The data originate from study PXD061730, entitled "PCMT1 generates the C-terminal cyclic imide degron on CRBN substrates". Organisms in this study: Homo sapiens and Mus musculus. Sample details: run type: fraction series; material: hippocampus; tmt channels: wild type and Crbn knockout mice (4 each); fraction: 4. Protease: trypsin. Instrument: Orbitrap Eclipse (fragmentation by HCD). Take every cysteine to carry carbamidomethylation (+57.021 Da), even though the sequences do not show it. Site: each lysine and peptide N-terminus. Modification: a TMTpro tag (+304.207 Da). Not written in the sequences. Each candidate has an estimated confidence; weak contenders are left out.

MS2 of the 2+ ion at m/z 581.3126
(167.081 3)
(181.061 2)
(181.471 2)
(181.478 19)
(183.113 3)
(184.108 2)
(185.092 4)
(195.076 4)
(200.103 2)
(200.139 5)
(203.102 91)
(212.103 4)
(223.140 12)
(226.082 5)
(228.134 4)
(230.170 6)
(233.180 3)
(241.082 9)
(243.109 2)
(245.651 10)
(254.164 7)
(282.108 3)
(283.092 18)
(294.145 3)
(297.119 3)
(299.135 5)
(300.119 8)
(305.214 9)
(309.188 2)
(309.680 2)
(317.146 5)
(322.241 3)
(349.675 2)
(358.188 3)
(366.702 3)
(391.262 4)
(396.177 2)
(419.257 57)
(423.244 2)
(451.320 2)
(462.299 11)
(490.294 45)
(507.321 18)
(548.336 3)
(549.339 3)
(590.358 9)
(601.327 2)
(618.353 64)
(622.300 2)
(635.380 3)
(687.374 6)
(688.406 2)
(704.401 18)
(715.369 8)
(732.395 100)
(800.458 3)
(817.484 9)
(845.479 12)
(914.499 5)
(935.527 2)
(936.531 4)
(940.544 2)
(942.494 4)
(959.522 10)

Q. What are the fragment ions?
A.
y2	203.102
y3	317.146
b1	419.257
b2	490.294
b3	618.353
b4	732.395
b5	845.479
b6	959.522
y2-H2O	185.092
y3-H2O	299.135
y3-NH3	300.119
b3-NH3	601.327
b4-NH3	715.369
b6-NH3	942.494
a1	391.262
a2	462.299
a3	590.358
a4	704.401
a5	817.484
int. NP-CO	184.108
int. AQ	200.103
int. NI-CO	200.139
int. NP	212.103
int. NI	228.134
int. QN	243.109
tag ion	305.214

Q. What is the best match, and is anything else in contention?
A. {"NAQNINPS": "99%"}